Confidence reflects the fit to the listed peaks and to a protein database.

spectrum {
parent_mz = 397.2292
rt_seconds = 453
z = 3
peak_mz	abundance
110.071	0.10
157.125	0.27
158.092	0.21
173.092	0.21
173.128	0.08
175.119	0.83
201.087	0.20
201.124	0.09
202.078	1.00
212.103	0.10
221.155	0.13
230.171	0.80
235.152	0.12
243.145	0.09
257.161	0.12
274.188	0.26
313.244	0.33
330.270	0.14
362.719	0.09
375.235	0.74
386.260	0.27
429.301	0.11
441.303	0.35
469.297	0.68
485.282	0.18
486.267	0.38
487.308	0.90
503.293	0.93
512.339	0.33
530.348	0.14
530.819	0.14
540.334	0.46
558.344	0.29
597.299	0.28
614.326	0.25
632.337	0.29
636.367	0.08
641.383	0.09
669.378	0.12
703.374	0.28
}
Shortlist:
* EK(+229.16)AEQTVR - 0.99
Elemental formula: C47[13C]4H89N14[15N]O17 | Calculated monoisotopic mass: 1188.6665 Da | Explained intensity: 71% | Cleavages seen: 7 of 7 | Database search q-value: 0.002 | Observed mass: 1188.666 Da | Stretches of unproven order: none
Peak annotations:
* 175.12 = y1
* 274.19 = y2
* 375.24 = y3
* 503.29 = y4
* 632.34 = y5
* 703.37 = y6
* 530.82 = y7++
* 487.31 = b2
* 558.34 = b3
* 158.09 = y1-NH3
* 257.16 = y2-NH3
* 485.28 = y4-H2O
* 486.27 = y4-NH3
* 243.15 = y4-H2O++
* 614.33 = y5-H2O
* 469.30 = b2-H2O
* 235.15 = b2-H2O++
* 540.33 = b3-H2O
* 669.38 = b4-H2O
* 530.35 = a3
* 173.09 = AE-CO internal
* 173.13 = TV-CO internal
* 201.09 = AE internal
* 201.12 = TV internal
* 429.30 = K(+229.16)A internal
* 230.17 = cleaved tag

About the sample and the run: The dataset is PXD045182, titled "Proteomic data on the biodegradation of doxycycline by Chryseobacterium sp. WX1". The sample is from Chryseobacterium sp. P567. Sample details: strain: WX1; material: cells; time: 24 h; medium: doxycycline degradation medium. Digestion protease: trypsin. The spectra come from Orbitrap Exploris 480, and fragmentation was by HCD.